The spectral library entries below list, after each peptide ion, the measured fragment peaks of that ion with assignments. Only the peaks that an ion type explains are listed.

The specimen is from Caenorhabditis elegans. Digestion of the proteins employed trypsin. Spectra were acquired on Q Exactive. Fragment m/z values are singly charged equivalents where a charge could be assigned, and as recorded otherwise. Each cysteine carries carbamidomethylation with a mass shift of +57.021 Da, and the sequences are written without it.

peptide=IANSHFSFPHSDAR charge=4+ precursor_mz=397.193
(157.134 m/z, 10) a2,
(158.092 m/z, 55) y1-NH3,
(175.119 m/z, 59) y1,
(185.128 m/z, 8) b2,
(246.155 m/z, 100) y2,
(293.139 m/z, 8) y5^2+,
(341.668 m/z, 27) y6^2+,
(400.857 m/z, 23) y10^3+,
(448.216 m/z, 58) y4,
(491.559 m/z, 8) y13^3+,
(491.898 m/z, 8) y13^3+ isotope,
(682.327 m/z, 50) y6
Chance of being right: 0.99

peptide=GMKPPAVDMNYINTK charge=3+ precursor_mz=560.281
(147.112 m/z, 49) y1,
(161.074 m/z, 16) a2,
(248.160 m/z, 25) y2,
(345.177 m/z, 18) y3-NH3,
(362.202 m/z, 99) y3,
(414.214 m/z, 18) b4,
(475.287 m/z, 35) y4,
(521.254 m/z, 10) b10^2+,
(582.308 m/z, 91) b6,
(638.350 m/z, 60) y5,
(681.376 m/z, 24) b7,
(752.392 m/z, 100) y6,
(796.399 m/z, 60) b8,
(883.426 m/z, 11) y7
Chance of being right: 0.99

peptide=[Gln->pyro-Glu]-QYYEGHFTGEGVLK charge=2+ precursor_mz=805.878
(147.113 m/z, 35) y1,
(242.186 m/z, 5) y2-H2O,
(260.196 m/z, 24) y2,
(416.284 m/z, 9) y4,
(438.167 m/z, 3) b3,
(522.776 m/z, 5) y10^2+,
(602.348 m/z, 8) y6,
(703.399 m/z, 13) y7,
(733.292 m/z, 9) a6,
(761.291 m/z, 18) b6,
(850.463 m/z, 20) y8,
(880.365 m/z, 12) a7,
(908.356 m/z, 11) b7,
(987.526 m/z, 9) y9,
(1044.535 m/z, 5) y10,
(1195.476 m/z, 4) b10,
(1252.489 m/z, 19) b11,
(1351.545 m/z, 4) b12,
(1610.746 m/z, 100) p
Chance of being right: 0.99